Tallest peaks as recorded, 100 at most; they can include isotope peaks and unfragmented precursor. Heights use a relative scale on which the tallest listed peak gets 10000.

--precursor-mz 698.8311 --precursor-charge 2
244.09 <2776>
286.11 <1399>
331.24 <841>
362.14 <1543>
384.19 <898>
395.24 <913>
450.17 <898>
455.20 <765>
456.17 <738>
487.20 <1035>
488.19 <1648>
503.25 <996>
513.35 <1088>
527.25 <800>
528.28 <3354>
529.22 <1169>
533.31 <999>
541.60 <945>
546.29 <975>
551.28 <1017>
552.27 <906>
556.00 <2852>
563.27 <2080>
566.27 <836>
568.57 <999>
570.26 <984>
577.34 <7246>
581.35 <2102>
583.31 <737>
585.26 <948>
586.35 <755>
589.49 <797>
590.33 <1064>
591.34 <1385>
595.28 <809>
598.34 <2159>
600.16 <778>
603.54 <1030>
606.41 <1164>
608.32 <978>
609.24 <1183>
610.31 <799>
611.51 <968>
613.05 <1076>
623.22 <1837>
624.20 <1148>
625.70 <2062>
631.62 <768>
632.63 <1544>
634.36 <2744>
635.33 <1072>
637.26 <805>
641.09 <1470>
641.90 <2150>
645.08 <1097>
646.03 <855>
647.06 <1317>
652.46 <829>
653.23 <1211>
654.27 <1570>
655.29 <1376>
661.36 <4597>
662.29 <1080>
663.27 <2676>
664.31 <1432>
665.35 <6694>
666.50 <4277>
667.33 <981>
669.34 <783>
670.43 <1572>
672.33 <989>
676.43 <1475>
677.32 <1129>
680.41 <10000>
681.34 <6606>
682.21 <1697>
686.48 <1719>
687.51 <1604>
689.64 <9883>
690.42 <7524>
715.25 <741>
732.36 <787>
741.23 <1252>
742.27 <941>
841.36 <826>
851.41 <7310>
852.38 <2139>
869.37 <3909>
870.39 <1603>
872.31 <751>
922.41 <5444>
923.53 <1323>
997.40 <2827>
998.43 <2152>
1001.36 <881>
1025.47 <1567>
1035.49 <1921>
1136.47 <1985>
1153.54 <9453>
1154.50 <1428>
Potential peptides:
#1 NSC[+57.0215]LAWHRGAPAG | 99%
Calculated monoisotopic mass: 1395.6466 Da
Matched intensity: 40%
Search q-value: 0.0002
Termini: one end was not made by the enzyme
What each peak is: 244.09 y3, 528.28 y6, 665.35 y7, 851.41 y8, 922.41 y9, 1035.49 y10, 598.34 y11++, 641.90 y12++, 362.14 b3, 546.29 b5, 732.36 b6, 869.37 b7, 1025.47 b8, 1153.54 b10, 577.34 b10++, 661.36 b12++, 715.25 b6-NH3, 1136.47 b10-NH3, 689.64 precursor-H2O++, 870.39 b7 M+1, 923.53 y9 M+1, 1154.50 b10 M+1

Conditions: Sample conditions: run type: standard; material: synthetic tryptic peptide pool. MS/MS on Orbitrap Fusion ETD, fragmentation by CID. Expect fragment mass errors of up to 0.5 m/z. The peptides are synthetic standards.